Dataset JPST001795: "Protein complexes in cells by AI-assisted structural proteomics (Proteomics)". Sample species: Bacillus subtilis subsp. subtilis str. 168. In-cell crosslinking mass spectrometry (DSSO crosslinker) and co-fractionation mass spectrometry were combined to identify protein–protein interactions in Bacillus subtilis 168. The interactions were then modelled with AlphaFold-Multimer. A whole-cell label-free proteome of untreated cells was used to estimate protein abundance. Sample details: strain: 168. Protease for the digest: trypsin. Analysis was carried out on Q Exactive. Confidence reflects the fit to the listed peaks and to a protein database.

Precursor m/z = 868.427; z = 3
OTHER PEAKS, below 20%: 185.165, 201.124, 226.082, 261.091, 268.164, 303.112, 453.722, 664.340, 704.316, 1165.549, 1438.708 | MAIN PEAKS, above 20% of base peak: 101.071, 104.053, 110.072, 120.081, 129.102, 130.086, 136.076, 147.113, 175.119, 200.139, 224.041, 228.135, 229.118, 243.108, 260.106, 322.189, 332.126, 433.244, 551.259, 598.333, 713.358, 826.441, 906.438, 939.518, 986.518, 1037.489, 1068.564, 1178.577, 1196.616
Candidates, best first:
#1 NIAHDINQMQNQQEIIDYLFR - 0.99
Calculated mass: 2602.2598 Da
Bond coverage: 14 of 20
Protein's organism: Bacillus subtilis
Observed mass: 2602.259 Da
Peaks accounted for: 101.071 imm. Q; 104.053 imm. M; 110.072 imm. H; 120.081 imm. F; 136.076 imm. Y; 175.119 y1+; 200.139 a2+; 201.124 internal DI-CO; 228.135 b2+; 229.118 internal DI; 243.108 internal NQ; 260.106 internal QM; 322.189 y2+; 453.722 b8++; 551.259 b5+; 598.333 y4+; 664.340 b6+; 704.316 b12++; 713.358 y5+; 826.441 y6+; 906.438 b8+; 939.518 y7+; 1037.489 b9+; 1068.564 y8+; 1165.549 b10+; 1196.616 y9+; 1438.708 y11+